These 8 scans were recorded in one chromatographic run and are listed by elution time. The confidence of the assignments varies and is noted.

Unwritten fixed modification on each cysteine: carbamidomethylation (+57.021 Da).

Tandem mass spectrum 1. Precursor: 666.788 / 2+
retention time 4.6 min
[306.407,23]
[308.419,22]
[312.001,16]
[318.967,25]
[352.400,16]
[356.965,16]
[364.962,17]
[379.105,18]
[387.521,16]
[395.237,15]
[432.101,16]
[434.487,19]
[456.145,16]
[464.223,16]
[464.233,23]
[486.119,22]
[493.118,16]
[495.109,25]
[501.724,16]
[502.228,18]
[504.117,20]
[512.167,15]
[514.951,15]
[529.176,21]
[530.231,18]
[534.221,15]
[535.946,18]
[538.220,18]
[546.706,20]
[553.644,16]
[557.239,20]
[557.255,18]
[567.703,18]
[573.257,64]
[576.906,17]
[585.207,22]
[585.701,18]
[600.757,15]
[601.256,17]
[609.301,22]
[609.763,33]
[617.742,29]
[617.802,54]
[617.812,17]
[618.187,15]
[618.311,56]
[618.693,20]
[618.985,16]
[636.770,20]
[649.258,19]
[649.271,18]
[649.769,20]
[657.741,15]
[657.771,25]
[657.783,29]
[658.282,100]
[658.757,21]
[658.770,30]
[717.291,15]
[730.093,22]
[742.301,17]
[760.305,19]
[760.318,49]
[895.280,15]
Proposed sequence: TRHS[Phospho]PTPQQSN
Conf.: 90%
Runners-up: T[Phospho]RHSPTPQQSN, 5%
The site of the modification is ambiguous.
Share of listed intensity explained: 28% | Cleavages seen: 4 of 10 | Termini: one end was not made by the enzyme | Stretches of unproven order: T1-R2, H3-T6, P7-Q9
Peak annotations (top candidate):
[306.407,23] [unassigned]
[308.419,22] [unassigned]
[312.001,16] [unassigned]
[318.967,25] [unassigned]
[352.400,16] [unassigned]
[356.965,16] [unassigned]
[364.962,17] [unassigned]
[379.105,18] [unassigned]
[387.521,16] [unassigned]
[395.237,15] [unassigned]
[432.101,16] [unassigned]
[434.487,19] [unassigned]
[456.145,16] [unassigned]
[464.223,16] [unassigned]
[464.233,23] [b4-H3PO4]
[486.119,22] [unassigned]
[493.118,16] [unassigned]
[495.109,25] [unassigned]
[501.724,16] [unassigned]
[502.228,18] [unassigned]
[504.117,20] [unassigned]
[512.167,15] [unassigned]
[514.951,15] [unassigned]
[529.176,21] [unassigned]
[530.231,18] [unassigned]
[534.221,15] [unassigned]
[535.946,18] [unassigned]
[538.220,18] [y9++]
[546.706,20] [unassigned]
[553.644,16] [unassigned]
[557.239,20] [b9++]
[557.255,18] [unassigned]
[567.703,18] [unassigned]
[573.257,64] [y5]
[576.906,17] [unassigned]
[585.207,22] [unassigned]
[585.701,18] [unassigned]
[600.757,15] [b10++]
[601.256,17] [b10++ isotope]
[609.301,22] [unassigned]
[609.763,33] [unassigned]
[617.742,29] [unassigned]
[617.802,54] [parent-H3PO4++]
[617.812,17] [unassigned]
[618.187,15] [unassigned]
[618.311,56] [unassigned]
[618.693,20] [unassigned]
[618.985,16] [unassigned]
[636.770,20] [unassigned]
[649.258,19] [unassigned]
[649.271,18] [unassigned]
[649.769,20] [unassigned]
[657.741,15] [unassigned]
[657.771,25] [unassigned]
[657.783,29] [parent-H2O++]
[658.282,100] [parent-NH3++]
[658.757,21] [unassigned]
[658.770,30] [unassigned]
[717.291,15] [unassigned]
[730.093,22] [unassigned]
[742.301,17] [b6-H2O]
[760.305,19] [unassigned]
[760.318,49] [b6]
[895.280,15] [unassigned]

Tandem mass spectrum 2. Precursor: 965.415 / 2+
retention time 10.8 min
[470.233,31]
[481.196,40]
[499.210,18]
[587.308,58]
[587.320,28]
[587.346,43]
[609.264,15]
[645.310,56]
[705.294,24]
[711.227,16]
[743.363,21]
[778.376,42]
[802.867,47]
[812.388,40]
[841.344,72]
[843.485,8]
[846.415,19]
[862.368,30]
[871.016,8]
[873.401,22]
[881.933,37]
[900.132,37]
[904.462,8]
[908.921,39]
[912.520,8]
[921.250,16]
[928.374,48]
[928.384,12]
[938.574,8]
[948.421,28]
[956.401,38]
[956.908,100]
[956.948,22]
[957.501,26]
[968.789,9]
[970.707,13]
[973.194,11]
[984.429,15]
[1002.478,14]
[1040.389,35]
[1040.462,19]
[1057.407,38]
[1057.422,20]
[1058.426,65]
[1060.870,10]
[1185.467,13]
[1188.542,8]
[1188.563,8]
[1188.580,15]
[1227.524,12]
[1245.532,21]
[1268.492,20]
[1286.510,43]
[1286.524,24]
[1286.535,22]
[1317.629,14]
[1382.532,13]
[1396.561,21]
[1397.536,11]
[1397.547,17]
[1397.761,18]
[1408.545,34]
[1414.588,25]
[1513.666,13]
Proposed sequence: SSQNVQTQESSS[Phospho]PQSQK
Conf.: 80%
Runners-up: SSQNVQTQESS[Phospho]SPQSQK, 15%
The site of the modification is ambiguous.
Peak annotations (top candidate):
[470.233,31] [QNVQ internal]
[481.196,40] [unassigned]
[499.210,18] [b5-NH3]
[587.308,58] [unassigned]
[587.320,28] [y5]
[587.346,43] [unassigned]
[609.264,15] [unassigned]
[645.310,56] [unassigned]
[705.294,24] [unassigned]
[711.227,16] [unassigned]
[743.363,21] [y7-H3PO4]
[778.376,42] [unassigned]
[802.867,47] [unassigned]
[812.388,40] [unassigned]
[841.344,72] [y7]
[843.485,8] [unassigned]
[846.415,19] [unassigned]
[862.368,30] [unassigned]
[871.016,8] [unassigned]
[873.401,22] [b8]
[881.933,37] [unassigned]
[900.132,37] [unassigned]
[904.462,8] [unassigned]
[908.921,39] [unassigned]
[912.520,8] [unassigned]
[921.250,16] [unassigned]
[928.374,48] [y8]
[928.384,12] [unassigned]
[938.574,8] [unassigned]
[948.421,28] [unassigned]
[956.401,38] [parent-H2O++]
[956.908,100] [parent-NH3++]
[956.948,22] [unassigned]
[957.501,26] [unassigned]
[968.789,9] [unassigned]
[970.707,13] [unassigned]
[973.194,11] [unassigned]
[984.429,15] [b9-H2O]
[1002.478,14] [unassigned]
[1040.389,35] [y9-NH3]
[1040.462,19] [unassigned]
[1057.407,38] [unassigned]
[1057.422,20] [y9]
[1058.426,65] [unassigned]
[1060.870,10] [unassigned]
[1185.467,13] [y10]
[1188.542,8] [y11-H3PO4]
[1188.563,8] [unassigned]
[1188.580,15] [unassigned]
[1227.524,12] [unassigned]
[1245.532,21] [b12-H3PO4]
[1268.492,20] [y11-H2O]
[1286.510,43] [unassigned]
[1286.524,24] [y11]
[1286.535,22] [unassigned]
[1317.629,14] [unassigned]
[1382.532,13] [unassigned]
[1396.561,21] [y12-H2O]
[1397.536,11] [unassigned]
[1397.547,17] [y12-NH3]
[1397.761,18] [unassigned]
[1408.545,34] [unassigned]
[1414.588,25] [y12]
[1513.666,13] [y13]

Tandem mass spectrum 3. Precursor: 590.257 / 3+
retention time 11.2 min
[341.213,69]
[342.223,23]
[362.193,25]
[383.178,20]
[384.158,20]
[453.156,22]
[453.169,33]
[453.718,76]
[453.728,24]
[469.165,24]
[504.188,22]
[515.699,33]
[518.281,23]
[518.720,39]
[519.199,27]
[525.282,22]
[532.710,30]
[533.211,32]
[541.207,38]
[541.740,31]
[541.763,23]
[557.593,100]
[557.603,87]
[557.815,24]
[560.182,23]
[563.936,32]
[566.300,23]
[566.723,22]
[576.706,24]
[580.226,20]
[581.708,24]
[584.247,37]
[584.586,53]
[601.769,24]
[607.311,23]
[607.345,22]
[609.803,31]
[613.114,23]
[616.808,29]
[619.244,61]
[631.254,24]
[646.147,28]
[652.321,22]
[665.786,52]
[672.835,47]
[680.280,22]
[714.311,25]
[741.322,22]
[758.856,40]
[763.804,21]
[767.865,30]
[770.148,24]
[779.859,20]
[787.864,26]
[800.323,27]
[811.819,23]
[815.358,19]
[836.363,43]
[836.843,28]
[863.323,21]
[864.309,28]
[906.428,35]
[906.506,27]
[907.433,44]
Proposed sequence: PGDGGS[Phospho]PSKPSDHEPPK
Conf.: 98%
Share of listed intensity explained: 42% | Cleavages seen: 7 of 16 | Stretches of unproven order: G2-G5, P7-K9, P10-D12, H13-E14
Peak annotations:
[341.213,69] [y3]
[342.223,23] [unassigned]
[362.193,25] [unassigned]
[383.178,20] [b9-H3PO4++]
[384.158,20] [b5]
[453.156,22] [unassigned]
[453.169,33] [b6-H3PO4]
[453.718,76] [y8++]
[453.728,24] [unassigned]
[469.165,24] [SDHE internal]
[504.188,22] [unassigned]
[515.699,33] [b11-NH3++]
[518.281,23] [unassigned]
[518.720,39] [unassigned]
[519.199,27] [unassigned]
[525.282,22] [unassigned]
[532.710,30] [unassigned]
[533.211,32] [unassigned]
[541.207,38] [unassigned]
[541.740,31] [unassigned]
[541.763,23] [unassigned]
[557.593,100] [parent-H3PO4+++]
[557.603,87] [unassigned]
[557.815,24] [unassigned]
[560.182,23] [unassigned]
[563.936,32] [unassigned]
[566.300,23] [unassigned]
[566.723,22] [unassigned]
[576.706,24] [unassigned]
[580.226,20] [unassigned]
[581.708,24] [b12++]
[584.247,37] [parent-H2O+++]
[584.586,53] [parent-NH3+++]
[601.769,24] [unassigned]
[607.311,23] [y5]
[607.345,22] [unassigned]
[609.803,31] [y11++]
[613.114,23] [unassigned]
[616.808,29] [unassigned]
[619.244,61] [unassigned]
[631.254,24] [unassigned]
[646.147,28] [unassigned]
[652.321,22] [unassigned]
[665.786,52] [b14-H3PO4++]
[672.835,47] [y13-H3PO4++]
[680.280,22] [unassigned]
[714.311,25] [b15-H3PO4++]
[741.322,22] [y14-H2O++]
[758.856,40] [y15-H3PO4++]
[763.804,21] [unassigned]
[767.865,30] [unassigned]
[770.148,24] [unassigned]
[779.859,20] [unassigned]
[787.864,26] [unassigned]
[800.323,27] [unassigned]
[811.819,23] [b16++]
[815.358,19] [unassigned]
[836.363,43] [y16++]
[836.843,28] [unassigned]
[863.323,21] [b9]
[864.309,28] [unassigned]
[906.428,35] [y8]
[906.506,27] [unassigned]
[907.433,44] [unassigned]

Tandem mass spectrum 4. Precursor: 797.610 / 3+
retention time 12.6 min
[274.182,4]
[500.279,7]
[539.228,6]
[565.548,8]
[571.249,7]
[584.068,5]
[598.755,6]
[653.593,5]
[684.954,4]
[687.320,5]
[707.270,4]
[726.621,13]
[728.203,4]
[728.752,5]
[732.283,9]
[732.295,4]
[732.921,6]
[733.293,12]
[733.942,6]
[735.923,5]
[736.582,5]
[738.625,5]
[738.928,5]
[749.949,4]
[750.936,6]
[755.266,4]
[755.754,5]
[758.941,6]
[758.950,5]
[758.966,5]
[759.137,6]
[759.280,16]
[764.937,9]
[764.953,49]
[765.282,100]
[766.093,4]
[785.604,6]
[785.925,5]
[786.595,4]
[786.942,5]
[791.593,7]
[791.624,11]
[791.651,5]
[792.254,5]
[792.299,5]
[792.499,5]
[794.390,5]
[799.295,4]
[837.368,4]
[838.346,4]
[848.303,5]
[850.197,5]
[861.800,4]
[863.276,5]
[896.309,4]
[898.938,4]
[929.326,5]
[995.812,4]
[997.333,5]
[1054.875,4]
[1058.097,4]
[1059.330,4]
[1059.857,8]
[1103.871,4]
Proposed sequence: GQSQTS[Phospho]PDHRS[Phospho]DTS[Phospho]S[Phospho]PEVR
Conf.: 30%
Runners-up: GQSQTS[Phospho]PDHRS[Phospho]DT[Phospho]SS[Phospho]PEVR, 10%; another sequence or form, 60%
The site of the modification is ambiguous.
Peak annotations (top candidate):
[274.182,4] [unassigned]
[500.279,7] [y4]
[539.228,6] [unassigned]
[565.548,8] [unassigned]
[571.249,7] [b6-H3PO4]
[584.068,5] [unassigned]
[598.755,6] [unassigned]
[653.593,5] [unassigned]
[684.954,4] [unassigned]
[687.320,5] [unassigned]
[707.270,4] [unassigned]
[726.621,13] [unassigned]
[728.203,4] [unassigned]
[728.752,5] [b12++]
[732.283,9] [unassigned]
[732.295,4] [unassigned]
[732.921,6] [unassigned]
[733.293,12] [unassigned]
[733.942,6] [unassigned]
[735.923,5] [unassigned]
[736.582,5] [unassigned]
[738.625,5] [unassigned]
[738.928,5] [unassigned]
[749.949,4] [unassigned]
[750.936,6] [unassigned]
[755.266,4] [unassigned]
[755.754,5] [y11++]
[758.941,6] [unassigned]
[758.950,5] [unassigned]
[758.966,5] [unassigned]
[759.137,6] [unassigned]
[759.280,16] [unassigned]
[764.937,9] [unassigned]
[764.953,49] [parent-H3PO4+++]
[765.282,100] [parent-H3PO4+++ isotope]
[766.093,4] [unassigned]
[785.604,6] [unassigned]
[785.925,5] [unassigned]
[786.595,4] [unassigned]
[786.942,5] [unassigned]
[791.593,7] [parent-H2O+++]
[791.624,11] [unassigned]
[791.651,5] [unassigned]
[792.254,5] [unassigned]
[792.299,5] [unassigned]
[792.499,5] [unassigned]
[794.390,5] [unassigned]
[799.295,4] [unassigned]
[837.368,4] [unassigned]
[838.346,4] [unassigned]
[848.303,5] [unassigned]
[850.197,5] [unassigned]
[861.800,4] [y13++]
[863.276,5] [b8-H2O]
[896.309,4] [y14-H3PO4++]
[898.938,4] [unassigned]
[929.326,5] [unassigned]
[995.812,4] [y15++]
[997.333,5] [unassigned]
[1054.875,4] [unassigned]
[1058.097,4] [unassigned]
[1059.330,4] [b17++]
[1059.857,8] [y16++]
[1103.871,4] [unassigned]

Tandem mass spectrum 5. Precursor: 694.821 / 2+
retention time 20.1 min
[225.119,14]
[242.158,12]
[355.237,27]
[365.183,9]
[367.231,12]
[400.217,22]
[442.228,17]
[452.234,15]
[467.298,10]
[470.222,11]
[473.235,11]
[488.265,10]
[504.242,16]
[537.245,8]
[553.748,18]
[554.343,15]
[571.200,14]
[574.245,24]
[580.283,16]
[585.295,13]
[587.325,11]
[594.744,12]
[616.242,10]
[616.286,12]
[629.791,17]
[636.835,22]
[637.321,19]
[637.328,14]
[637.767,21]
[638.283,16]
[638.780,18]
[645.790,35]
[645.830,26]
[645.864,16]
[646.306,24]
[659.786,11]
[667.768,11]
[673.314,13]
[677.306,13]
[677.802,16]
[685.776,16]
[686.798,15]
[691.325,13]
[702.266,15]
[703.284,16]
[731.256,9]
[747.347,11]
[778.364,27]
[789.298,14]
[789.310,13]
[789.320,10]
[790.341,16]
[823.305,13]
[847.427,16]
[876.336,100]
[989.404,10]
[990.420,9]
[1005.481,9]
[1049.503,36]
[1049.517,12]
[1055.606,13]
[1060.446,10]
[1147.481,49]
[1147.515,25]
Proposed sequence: LQSALSSSTS[Phospho]AEK
Conf.: 60%
Runners-up: LQSALSSS[Phospho]TSAEK, 25%; LQSALSSST[Phospho]SAEK, 10%
The site of the modification is ambiguous.
Peak annotations (top candidate):
[225.119,14] [b2-NH3]
[242.158,12] [unassigned]
[355.237,27] [unassigned]
[365.183,9] [unassigned]
[367.231,12] [unassigned]
[400.217,22] [b4]
[442.228,17] [unassigned]
[452.234,15] [unassigned]
[467.298,10] [unassigned]
[470.222,11] [unassigned]
[473.235,11] [unassigned]
[488.265,10] [unassigned]
[504.242,16] [unassigned]
[537.245,8] [unassigned]
[553.748,18] [unassigned]
[554.343,15] [unassigned]
[571.200,14] [unassigned]
[574.245,24] [y11++]
[580.283,16] [unassigned]
[585.295,13] [unassigned]
[587.325,11] [unassigned]
[594.744,12] [unassigned]
[616.242,10] [unassigned]
[616.286,12] [unassigned]
[629.791,17] [unassigned]
[636.835,22] [unassigned]
[637.321,19] [unassigned]
[637.328,14] [unassigned]
[637.767,21] [unassigned]
[638.283,16] [unassigned]
[638.780,18] [unassigned]
[645.790,35] [unassigned]
[645.830,26] [parent-H3PO4++]
[645.864,16] [unassigned]
[646.306,24] [unassigned]
[659.786,11] [unassigned]
[667.768,11] [unassigned]
[673.314,13] [unassigned]
[677.306,13] [unassigned]
[677.802,16] [unassigned]
[685.776,16] [unassigned]
[686.798,15] [unassigned]
[691.325,13] [y7-H3PO4]
[702.266,15] [y6]
[703.284,16] [unassigned]
[731.256,9] [unassigned]
[747.347,11] [unassigned]
[778.364,27] [y8-H3PO4]
[789.298,14] [y7]
[789.310,13] [unassigned]
[789.320,10] [unassigned]
[790.341,16] [unassigned]
[823.305,13] [unassigned]
[847.427,16] [unassigned]
[876.336,100] [y8]
[989.404,10] [y9]
[990.420,9] [unassigned]
[1005.481,9] [unassigned]
[1049.503,36] [unassigned]
[1049.517,12] [y11-H3PO4]
[1055.606,13] [unassigned]
[1060.446,10] [y10]
[1147.481,49] [y11]
[1147.515,25] [unassigned]

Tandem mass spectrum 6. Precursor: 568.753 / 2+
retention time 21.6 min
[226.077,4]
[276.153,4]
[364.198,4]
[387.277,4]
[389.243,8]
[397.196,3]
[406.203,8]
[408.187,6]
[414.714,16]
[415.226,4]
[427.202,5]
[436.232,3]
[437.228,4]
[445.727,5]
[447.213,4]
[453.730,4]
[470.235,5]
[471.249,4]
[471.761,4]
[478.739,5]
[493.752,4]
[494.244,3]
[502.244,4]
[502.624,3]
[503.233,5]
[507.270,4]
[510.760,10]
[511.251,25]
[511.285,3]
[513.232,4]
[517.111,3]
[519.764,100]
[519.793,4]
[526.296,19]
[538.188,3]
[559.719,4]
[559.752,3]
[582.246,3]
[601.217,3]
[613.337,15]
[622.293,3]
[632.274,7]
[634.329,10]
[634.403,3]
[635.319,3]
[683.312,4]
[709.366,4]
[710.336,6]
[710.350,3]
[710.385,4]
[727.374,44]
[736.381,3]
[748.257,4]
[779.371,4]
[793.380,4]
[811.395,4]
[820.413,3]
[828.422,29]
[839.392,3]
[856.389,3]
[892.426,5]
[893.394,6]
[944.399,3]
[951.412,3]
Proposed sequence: ENS[Phospho]LSHLEK
Conf.: 98%
Share of listed intensity explained: 33% | Cleavages seen: 5 of 8 | Termini: one end was not made by the enzyme | Stretches of unproven order: E1-N2, S3-L4, E8-K9
Peak annotations:
[226.077,4] [unassigned]
[276.153,4] [y2]
[364.198,4] [unassigned]
[387.277,4] [unassigned]
[389.243,8] [y3]
[397.196,3] [unassigned]
[406.203,8] [unassigned]
[408.187,6] [unassigned]
[414.714,16] [unassigned]
[415.226,4] [unassigned]
[427.202,5] [unassigned]
[436.232,3] [unassigned]
[437.228,4] [unassigned]
[445.727,5] [unassigned]
[447.213,4] [y7++]
[453.730,4] [unassigned]
[470.235,5] [unassigned]
[471.249,4] [unassigned]
[471.761,4] [unassigned]
[478.739,5] [unassigned]
[493.752,4] [unassigned]
[494.244,3] [unassigned]
[502.244,4] [unassigned]
[502.624,3] [unassigned]
[503.233,5] [unassigned]
[507.270,4] [unassigned]
[510.760,10] [unassigned]
[511.251,25] [unassigned]
[511.285,3] [unassigned]
[513.232,4] [b5-H3PO4]
[517.111,3] [unassigned]
[519.764,100] [parent-H3PO4++]
[519.793,4] [unassigned]
[526.296,19] [y4]
[538.188,3] [unassigned]
[559.719,4] [unassigned]
[559.752,3] [parent-H2O++]
[582.246,3] [unassigned]
[601.217,3] [unassigned]
[613.337,15] [y5]
[622.293,3] [unassigned]
[632.274,7] [unassigned]
[634.329,10] [unassigned]
[634.403,3] [unassigned]
[635.319,3] [unassigned]
[683.312,4] [unassigned]
[709.366,4] [unassigned]
[710.336,6] [unassigned]
[710.350,3] [unassigned]
[710.385,4] [unassigned]
[727.374,44] [unassigned]
[736.381,3] [unassigned]
[748.257,4] [b6]
[779.371,4] [unassigned]
[793.380,4] [unassigned]
[811.395,4] [unassigned]
[820.413,3] [unassigned]
[828.422,29] [unassigned]
[839.392,3] [unassigned]
[856.389,3] [unassigned]
[892.426,5] [b8-H3PO4]
[893.394,6] [unassigned]
[944.399,3] [unassigned]
[951.412,3] [unassigned]

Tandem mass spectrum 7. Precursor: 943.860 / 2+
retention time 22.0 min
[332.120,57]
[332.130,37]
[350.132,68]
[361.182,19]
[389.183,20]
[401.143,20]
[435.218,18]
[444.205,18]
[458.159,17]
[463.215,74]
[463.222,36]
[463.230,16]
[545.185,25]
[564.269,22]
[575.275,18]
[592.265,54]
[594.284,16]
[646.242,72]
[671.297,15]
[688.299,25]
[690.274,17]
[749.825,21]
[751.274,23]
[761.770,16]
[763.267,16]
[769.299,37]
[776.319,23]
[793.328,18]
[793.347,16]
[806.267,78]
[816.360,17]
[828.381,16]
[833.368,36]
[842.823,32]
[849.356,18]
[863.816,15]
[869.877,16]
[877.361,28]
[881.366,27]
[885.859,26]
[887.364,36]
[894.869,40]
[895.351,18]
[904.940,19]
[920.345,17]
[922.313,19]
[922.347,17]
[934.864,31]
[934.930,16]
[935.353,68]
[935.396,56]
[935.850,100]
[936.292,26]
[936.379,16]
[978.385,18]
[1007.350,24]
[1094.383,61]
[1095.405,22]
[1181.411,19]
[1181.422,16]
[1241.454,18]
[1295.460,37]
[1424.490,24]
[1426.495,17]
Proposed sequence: DSFIENSSSNCTSGSS[Phospho]K
Conf.: 50%
Runners-up: DSFIENSSSNCTSGS[Phospho]SK, 45%; DSFIENSSSNCTS[Phospho]GSSK, 5%
The site of the modification is ambiguous.
Peak annotations (top candidate):
[332.120,57] [b3-H2O]
[332.130,37] [unassigned]
[350.132,68] [b3]
[361.182,19] [unassigned]
[389.183,20] [unassigned]
[401.143,20] [y3]
[435.218,18] [unassigned]
[444.205,18] [IENS internal]
[458.159,17] [y4]
[463.215,74] [unassigned]
[463.222,36] [b4]
[463.230,16] [unassigned]
[545.185,25] [unassigned]
[564.269,22] [unassigned]
[575.275,18] [unassigned]
[592.265,54] [b5]
[594.284,16] [unassigned]
[646.242,72] [y6]
[671.297,15] [unassigned]
[688.299,25] [b6-H2O]
[690.274,17] [unassigned]
[749.825,21] [unassigned]
[751.274,23] [unassigned]
[761.770,16] [unassigned]
[763.267,16] [unassigned]
[769.299,37] [y14++]
[776.319,23] [b7-NH3]
[793.328,18] [b7]
[793.347,16] [unassigned]
[806.267,78] [y7]
[816.360,17] [unassigned]
[828.381,16] [unassigned]
[833.368,36] [unassigned]
[842.823,32] [y15++]
[849.356,18] [unassigned]
[863.816,15] [unassigned]
[869.877,16] [unassigned]
[877.361,28] [unassigned]
[881.366,27] [unassigned]
[885.859,26] [unassigned]
[887.364,36] [unassigned]
[894.869,40] [parent-H3PO4++]
[895.351,18] [unassigned]
[904.940,19] [unassigned]
[920.345,17] [unassigned]
[922.313,19] [unassigned]
[922.347,17] [unassigned]
[934.864,31] [parent-H2O++]
[934.930,16] [unassigned]
[935.353,68] [parent-NH3++]
[935.396,56] [unassigned]
[935.850,100] [parent-NH3++ isotope]
[936.292,26] [unassigned]
[936.379,16] [unassigned]
[978.385,18] [unassigned]
[1007.350,24] [y9]
[1094.383,61] [y10]
[1095.405,22] [unassigned]
[1181.411,19] [y11]
[1181.422,16] [unassigned]
[1241.454,18] [b11]
[1295.460,37] [y12]
[1424.490,24] [y13]
[1426.495,17] [unassigned]

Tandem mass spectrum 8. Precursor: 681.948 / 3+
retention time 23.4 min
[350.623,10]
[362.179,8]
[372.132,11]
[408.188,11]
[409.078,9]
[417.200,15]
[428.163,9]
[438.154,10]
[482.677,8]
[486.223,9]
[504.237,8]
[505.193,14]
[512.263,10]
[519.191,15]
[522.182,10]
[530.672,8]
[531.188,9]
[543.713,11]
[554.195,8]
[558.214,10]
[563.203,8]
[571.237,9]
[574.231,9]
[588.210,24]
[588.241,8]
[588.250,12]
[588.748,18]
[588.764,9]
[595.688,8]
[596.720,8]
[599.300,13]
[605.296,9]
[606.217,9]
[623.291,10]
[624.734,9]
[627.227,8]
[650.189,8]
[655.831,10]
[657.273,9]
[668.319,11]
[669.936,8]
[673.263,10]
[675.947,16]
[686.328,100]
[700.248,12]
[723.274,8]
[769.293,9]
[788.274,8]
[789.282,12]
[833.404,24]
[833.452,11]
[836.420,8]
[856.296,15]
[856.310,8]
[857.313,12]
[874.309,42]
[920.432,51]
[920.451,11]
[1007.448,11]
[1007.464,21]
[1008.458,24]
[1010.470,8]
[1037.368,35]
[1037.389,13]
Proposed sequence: GRENY[Phospho]SSYSSFSSPHMK
Conf.: 99%
Share of listed intensity explained: 48% | Cleavages seen: 8 of 16 | Stretches of unproven order: G1-Y5, P14-K17
Peak annotations:
[350.623,10] [b5++]
[362.179,8] [unassigned]
[372.132,11] [unassigned]
[408.188,11] [unassigned]
[409.078,9] [unassigned]
[417.200,15] [y7++]
[428.163,9] [unassigned]
[438.154,10] [unassigned]
[482.677,8] [unassigned]
[486.223,9] [unassigned]
[504.237,8] [y9++]
[505.193,14] [unassigned]
[512.263,10] [y4]
[519.191,15] [b8++]
[522.182,10] [unassigned]
[530.672,8] [unassigned]
[531.188,9] [unassigned]
[543.713,11] [unassigned]
[554.195,8] [b9-NH3++]
[558.214,10] [unassigned]
[563.203,8] [unassigned]
[571.237,9] [unassigned]
[574.231,9] [unassigned]
[588.210,24] [unassigned]
[588.241,8] [unassigned]
[588.250,12] [unassigned]
[588.748,18] [unassigned]
[588.764,9] [unassigned]
[595.688,8] [unassigned]
[596.720,8] [unassigned]
[599.300,13] [y5]
[605.296,9] [unassigned]
[606.217,9] [b10++]
[623.291,10] [unassigned]
[624.734,9] [unassigned]
[627.227,8] [unassigned]
[650.189,8] [unassigned]
[655.831,10] [unassigned]
[657.273,9] [unassigned]
[668.319,11] [y6-H2O]
[669.936,8] [unassigned]
[673.263,10] [unassigned]
[675.947,16] [parent-H2O+++]
[686.328,100] [y6]
[700.248,12] [b5]
[723.274,8] [b12++]
[769.293,9] [unassigned]
[788.274,8] [unassigned]
[789.282,12] [unassigned]
[833.404,24] [y7]
[833.452,11] [unassigned]
[836.420,8] [unassigned]
[856.296,15] [b7-H2O]
[856.310,8] [unassigned]
[857.313,12] [unassigned]
[874.309,42] [b7]
[920.432,51] [y8]
[920.451,11] [unassigned]
[1007.448,11] [unassigned]
[1007.464,21] [y9]
[1008.458,24] [unassigned]
[1010.470,8] [unassigned]
[1037.368,35] [b8]
[1037.389,13] [unassigned]

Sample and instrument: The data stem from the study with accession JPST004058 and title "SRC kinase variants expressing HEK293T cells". The sample was obtained from Homo sapiens. Sample details: strain: HEK293T; material: cell lysate; extract: TiO2 phosphopeptide enrichment. Enzyme: trypsin.